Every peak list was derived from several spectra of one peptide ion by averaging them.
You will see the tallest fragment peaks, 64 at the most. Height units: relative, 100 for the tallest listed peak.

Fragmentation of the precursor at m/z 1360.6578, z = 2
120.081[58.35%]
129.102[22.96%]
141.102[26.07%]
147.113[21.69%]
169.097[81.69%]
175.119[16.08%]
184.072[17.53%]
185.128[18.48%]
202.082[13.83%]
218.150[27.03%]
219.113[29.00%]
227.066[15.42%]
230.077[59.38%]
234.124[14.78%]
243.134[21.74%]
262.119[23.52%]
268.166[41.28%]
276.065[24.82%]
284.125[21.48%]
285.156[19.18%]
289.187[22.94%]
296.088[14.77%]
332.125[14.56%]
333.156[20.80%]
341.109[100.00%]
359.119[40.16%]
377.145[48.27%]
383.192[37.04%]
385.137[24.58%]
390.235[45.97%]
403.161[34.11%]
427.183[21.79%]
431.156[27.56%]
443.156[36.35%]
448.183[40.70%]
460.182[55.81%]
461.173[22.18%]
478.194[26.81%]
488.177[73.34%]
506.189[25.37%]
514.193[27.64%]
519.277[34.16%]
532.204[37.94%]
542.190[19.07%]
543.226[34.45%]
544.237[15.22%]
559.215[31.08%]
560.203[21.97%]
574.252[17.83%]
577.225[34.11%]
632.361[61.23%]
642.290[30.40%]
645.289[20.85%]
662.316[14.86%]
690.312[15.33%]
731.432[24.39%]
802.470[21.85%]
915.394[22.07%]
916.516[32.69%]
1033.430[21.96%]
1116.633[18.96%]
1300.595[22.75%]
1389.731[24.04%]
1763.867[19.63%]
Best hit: EN(deam)NFALPAVN(deam)C(cam)VGTDSINAVLETAAK (likely); else ENN(deam)FALPAVN(deam)C(cam)VGTDSINAVLETAAK (unlikely)
From protein: Fructose-bisphosphate aldolase class 2 (fbaA, P0AB71); Residues: 27-52; Organism: Escherichia coli
Marked peaks under the best match:
  147.113 y1
  218.150 y2
  289.187 y3
  390.235 y4
  519.277 y5
  632.361 y6
  731.432 y7
  802.470 y8
  916.516 y9
  1116.633 y11
  1389.731 y14
  1763.867 y17
  359.119 b3
  506.189 b4
  577.225 b5
  690.312 b6
  129.102 y1-H2O
  227.066 b2-H2O
  341.109 b3-H2O
  488.177 b4-H2O
  559.215 b5-H2O
  560.203 b5-NH3
  478.194 a4
  662.316 a6
  268.166 internal PAV
  285.156 internal NAV
  333.156 internal NFA
  377.145 internal N(deam)NF
  383.192 internal PAVN(deam)
  448.183 internal N(deam)NFA
  543.226 internal PAVN(deam)C(cam)
  642.290 internal PAVN(deam)C(cam)V
  120.081 imm F
  544.237 internal PAVN(deam)C(cam) iso1

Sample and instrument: Species of origin: Escherichia coli. Fragmentation was carried out by HCD.